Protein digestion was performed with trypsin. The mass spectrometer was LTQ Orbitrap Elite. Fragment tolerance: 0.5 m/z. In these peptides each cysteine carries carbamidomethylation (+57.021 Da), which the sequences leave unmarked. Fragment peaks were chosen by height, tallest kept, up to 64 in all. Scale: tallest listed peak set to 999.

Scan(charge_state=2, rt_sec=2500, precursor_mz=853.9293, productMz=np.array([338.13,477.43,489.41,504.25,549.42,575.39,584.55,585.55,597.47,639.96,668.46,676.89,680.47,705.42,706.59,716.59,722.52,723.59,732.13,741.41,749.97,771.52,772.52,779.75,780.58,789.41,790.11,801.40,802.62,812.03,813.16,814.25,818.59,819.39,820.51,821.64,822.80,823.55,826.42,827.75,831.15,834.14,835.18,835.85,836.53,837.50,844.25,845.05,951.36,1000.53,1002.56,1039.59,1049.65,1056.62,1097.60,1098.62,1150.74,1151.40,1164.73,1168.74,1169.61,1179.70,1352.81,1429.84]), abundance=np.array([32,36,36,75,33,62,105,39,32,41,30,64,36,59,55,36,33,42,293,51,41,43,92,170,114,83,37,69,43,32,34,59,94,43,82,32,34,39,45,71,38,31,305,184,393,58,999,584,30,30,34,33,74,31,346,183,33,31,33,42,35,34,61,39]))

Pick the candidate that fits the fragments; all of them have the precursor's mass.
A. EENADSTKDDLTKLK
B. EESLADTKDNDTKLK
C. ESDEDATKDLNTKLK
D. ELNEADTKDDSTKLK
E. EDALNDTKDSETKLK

E. The matched b and y ions number 3 for A, 3 for B, 5 for C, 5 for D and 10 for E.

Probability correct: 0.99
Ion assignments: 489.41 [y4+] | 705.42 [y6+] | 732.13 [y13++] | 741.41 [b7-H2O+] | 789.41 [y14++] | 820.51 [y7+] | 821.64 [y7+ isotope] | 1002.56 [b9+] | 1049.65 [y9+] | 1164.73 [y10+]